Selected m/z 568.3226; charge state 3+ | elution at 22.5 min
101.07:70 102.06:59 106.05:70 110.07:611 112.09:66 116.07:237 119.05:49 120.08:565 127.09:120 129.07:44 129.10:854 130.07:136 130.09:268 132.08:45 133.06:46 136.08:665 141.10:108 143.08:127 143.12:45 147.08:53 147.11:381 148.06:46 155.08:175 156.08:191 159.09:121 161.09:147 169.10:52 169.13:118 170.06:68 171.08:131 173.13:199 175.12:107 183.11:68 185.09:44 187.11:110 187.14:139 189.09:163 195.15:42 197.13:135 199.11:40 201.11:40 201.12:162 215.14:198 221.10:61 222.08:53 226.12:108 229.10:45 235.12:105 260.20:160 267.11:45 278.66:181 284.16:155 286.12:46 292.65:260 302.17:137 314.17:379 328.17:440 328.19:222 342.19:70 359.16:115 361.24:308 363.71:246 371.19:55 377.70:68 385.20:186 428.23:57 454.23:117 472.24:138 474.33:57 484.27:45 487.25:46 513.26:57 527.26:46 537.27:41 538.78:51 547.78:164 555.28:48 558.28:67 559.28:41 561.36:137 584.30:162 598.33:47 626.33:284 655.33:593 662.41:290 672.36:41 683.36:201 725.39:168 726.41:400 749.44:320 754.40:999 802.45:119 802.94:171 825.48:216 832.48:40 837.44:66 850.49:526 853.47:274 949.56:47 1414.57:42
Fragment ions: 754.40 (b7) | 129.10 (y1-H2O) | 655.33 (int(PMRQAA)) | 850.49 (y8) | 328.17 (b3) | 726.41 (a7) | 147.11 (y1) | 749.44 (y7) | 361.24 (y3) | 662.41 (y6) | 853.47 (b8) | 130.09 (y1-NH3) | 825.48 (a8) | 683.36 (b6) | 385.20 (int(PMR)) | 802.94 (y15++ 13C) | 584.30 (int(PMRQA)) | 260.20 (y2) | 284.16 (int(TSL-H2O)) | 302.17 (int(TSL)) | 561.36 (y5) | 197.13 (b2) | 802.45 (y15++) | 169.13 (a2) | 101.07 (Q immonium) | 342.19 (b6++) | 377.70 (b7++) | 112.09 (R-NH3 immonium) | 474.33 (y4) | 513.26 (int(PMRQ)) | 949.56 (y9) | 487.25 (int(MRQA)) | 484.27 (b4) | 832.48 (y8-H2O)
Match: VPMRQAAVTSTSLTIK
Estimated confidence: 0.99
Molecular formula: C73H131N21O23S | Share of listed intensity explained: 49% | Bond coverage: 14 of 15 | Species: Homo sapiens | Observed mass: 1701.946 Da | Residues whose order the peaks leave open: Q5-A6

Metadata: Taxon: Homo sapiens. Experimental condition: strain: EBV-transformed B-lymphoblastoid cell line; material: cells; medium: RPMI with 10% fetal calf serum; extract: HLA-DQ bound peptides, anti-DQ affinity purification and acid elution; method: nano-LC C18, Q Exactive data-dependent acquisition, positive mode. Fragmentation was done with HCD.